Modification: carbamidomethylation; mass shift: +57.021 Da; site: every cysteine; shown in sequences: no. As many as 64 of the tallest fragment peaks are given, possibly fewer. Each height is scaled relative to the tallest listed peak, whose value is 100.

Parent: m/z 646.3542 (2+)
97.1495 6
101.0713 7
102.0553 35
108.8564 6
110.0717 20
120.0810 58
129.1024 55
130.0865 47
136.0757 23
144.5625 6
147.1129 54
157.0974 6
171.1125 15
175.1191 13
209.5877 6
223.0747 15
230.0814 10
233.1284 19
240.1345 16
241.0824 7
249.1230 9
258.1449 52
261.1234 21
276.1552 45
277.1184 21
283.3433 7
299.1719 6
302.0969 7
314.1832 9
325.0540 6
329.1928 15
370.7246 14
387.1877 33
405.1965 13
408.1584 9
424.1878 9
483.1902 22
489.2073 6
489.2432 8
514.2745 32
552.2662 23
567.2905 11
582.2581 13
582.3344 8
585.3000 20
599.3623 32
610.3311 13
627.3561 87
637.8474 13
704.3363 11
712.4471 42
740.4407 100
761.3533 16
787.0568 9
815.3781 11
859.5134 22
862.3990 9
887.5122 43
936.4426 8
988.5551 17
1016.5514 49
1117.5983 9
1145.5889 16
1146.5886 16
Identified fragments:
m/z 102.0553: E immonium
m/z 120.0810: F immonium
m/z 129.1024: y1-H2O
m/z 130.0865: y1-NH3
m/z 147.1129: y1
m/z 249.1230: internal FE-CO
m/z 258.1449: y2-H2O
m/z 276.1552: y2
m/z 277.1184: internal FE
m/z 299.1719: internal ANI
m/z 314.1832: b6^2
m/z 329.1928: b3
m/z 370.7246: b7^2
m/z 387.1877: y3-H2O
m/z 405.1965: y3
m/z 514.2745: b5
m/z 552.2662: y4
m/z 599.3623: a6
m/z 610.3311: b6-NH3
m/z 627.3561: b6
m/z 712.4471: a7
m/z 740.4407: b7
m/z 859.5134: a8
m/z 887.5122: b8
m/z 988.5551: a9
m/z 1016.5514: b9
m/z 1117.5983: y10-H2O
m/z 1145.5889: b10
m/z 1146.5886: b10 13C
Shortlist:
  RATANIIFEEK (confidence 0.99)
Elemental formula: C57H94N16O18
Share of listed intensity explained: 71%
Bonds covered: 7 of 10
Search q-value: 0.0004
Protein's organism: Dicentrarchus labrax
Observed mass: 1290.694 Da
Residues the ladder does not order: R1-T3, A4-N5

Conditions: Origin (species): Dicentrarchus labrax. Recorded for this sample: material: liver; time: 85 days of feeding. Proteins were cut into peptides with trypsin. Acquisition was done on Q Exactive.